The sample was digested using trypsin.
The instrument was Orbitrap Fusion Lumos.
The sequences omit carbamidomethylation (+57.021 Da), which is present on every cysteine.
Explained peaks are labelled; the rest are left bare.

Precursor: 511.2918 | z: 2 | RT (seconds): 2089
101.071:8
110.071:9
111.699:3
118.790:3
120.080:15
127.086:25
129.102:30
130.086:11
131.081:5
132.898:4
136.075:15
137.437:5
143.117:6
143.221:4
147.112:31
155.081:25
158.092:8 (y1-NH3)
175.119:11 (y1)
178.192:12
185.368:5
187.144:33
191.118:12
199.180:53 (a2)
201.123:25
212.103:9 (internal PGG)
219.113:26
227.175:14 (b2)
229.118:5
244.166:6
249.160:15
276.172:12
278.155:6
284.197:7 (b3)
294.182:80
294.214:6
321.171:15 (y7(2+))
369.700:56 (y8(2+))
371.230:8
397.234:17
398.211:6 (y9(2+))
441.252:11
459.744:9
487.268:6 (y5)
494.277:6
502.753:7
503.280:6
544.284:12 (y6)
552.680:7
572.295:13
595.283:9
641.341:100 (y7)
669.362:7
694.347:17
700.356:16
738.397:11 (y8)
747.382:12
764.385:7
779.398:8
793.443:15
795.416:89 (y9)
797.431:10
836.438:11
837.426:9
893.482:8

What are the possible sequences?
* LLGPPGGSAPR: 99%

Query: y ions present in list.
y1, y5, y6, y7, y8 and y9.

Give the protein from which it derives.
Solute carrier family 2, facilitated glucose transporter member 8 (SLC2A8, Q9NY64), residues 12 to 22.

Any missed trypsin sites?
The peptide contains none.